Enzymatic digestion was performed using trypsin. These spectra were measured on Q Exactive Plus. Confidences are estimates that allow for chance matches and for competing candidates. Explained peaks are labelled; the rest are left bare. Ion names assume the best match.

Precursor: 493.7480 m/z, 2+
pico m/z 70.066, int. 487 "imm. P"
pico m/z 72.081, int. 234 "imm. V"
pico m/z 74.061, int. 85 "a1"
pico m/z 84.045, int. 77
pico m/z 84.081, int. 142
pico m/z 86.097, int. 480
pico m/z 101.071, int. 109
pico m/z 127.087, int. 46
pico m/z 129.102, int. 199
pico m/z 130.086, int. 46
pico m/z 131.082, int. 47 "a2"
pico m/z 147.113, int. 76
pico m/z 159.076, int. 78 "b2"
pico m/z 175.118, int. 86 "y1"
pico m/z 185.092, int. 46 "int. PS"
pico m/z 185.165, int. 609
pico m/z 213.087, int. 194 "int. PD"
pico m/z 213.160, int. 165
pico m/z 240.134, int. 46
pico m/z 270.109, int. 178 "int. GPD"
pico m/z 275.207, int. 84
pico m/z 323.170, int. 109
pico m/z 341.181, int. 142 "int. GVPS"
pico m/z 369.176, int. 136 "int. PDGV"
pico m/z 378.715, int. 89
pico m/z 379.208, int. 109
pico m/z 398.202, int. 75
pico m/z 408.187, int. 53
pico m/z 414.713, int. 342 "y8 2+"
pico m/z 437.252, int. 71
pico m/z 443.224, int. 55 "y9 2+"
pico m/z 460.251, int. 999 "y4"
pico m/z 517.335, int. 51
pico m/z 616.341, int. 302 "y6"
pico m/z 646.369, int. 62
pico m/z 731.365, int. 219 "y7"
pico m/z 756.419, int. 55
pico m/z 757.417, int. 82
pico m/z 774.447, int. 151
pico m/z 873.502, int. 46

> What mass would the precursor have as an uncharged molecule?
With 1.00728 as the proton mass, (m/z − 1.00728) × 2 = 985.481 Da.

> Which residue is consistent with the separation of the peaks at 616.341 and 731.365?
The separation is 115.024, consistent with aspartate (D) at residue mass 115.027.

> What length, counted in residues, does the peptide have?
The peptide has 10 residues.

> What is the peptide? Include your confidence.
TGPDGVPSTR, 99%

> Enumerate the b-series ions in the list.
b2.

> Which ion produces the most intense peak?
The peak at m/z 460.251 is y4: the last 4 residues (PSTR), charge 1+.